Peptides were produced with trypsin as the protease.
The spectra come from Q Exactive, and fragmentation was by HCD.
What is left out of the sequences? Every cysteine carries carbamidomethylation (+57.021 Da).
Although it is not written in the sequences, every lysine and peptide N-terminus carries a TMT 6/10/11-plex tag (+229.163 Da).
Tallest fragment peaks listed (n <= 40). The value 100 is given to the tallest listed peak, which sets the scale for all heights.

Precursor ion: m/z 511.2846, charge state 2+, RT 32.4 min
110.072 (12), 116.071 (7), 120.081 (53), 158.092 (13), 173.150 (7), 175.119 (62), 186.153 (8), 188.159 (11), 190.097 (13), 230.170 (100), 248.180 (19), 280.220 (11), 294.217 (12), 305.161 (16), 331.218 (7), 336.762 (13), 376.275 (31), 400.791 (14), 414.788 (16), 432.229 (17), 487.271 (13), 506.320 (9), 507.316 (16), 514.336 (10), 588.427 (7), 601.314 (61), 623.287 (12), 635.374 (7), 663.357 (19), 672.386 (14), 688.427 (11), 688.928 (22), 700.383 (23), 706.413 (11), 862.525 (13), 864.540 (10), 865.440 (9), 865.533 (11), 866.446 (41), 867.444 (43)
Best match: EGANVFR, 0.98
Calculated mass: 1020.5555 Da; Mass error: -0.9 ppm; Bonds covered: 5 of 6; Precursor neutral mass: 1020.555 Da; Residues the ladder does not order: G2-A3
Ions assigned: 120.081: immonium F, 158.092: y1-NH3, 175.119: y1, 230.170: whole tag, 305.161: y2-NH3, 331.218: a1, 487.271: b3, 601.314: b4, 663.357: y6, 672.386: a5, 700.383: b5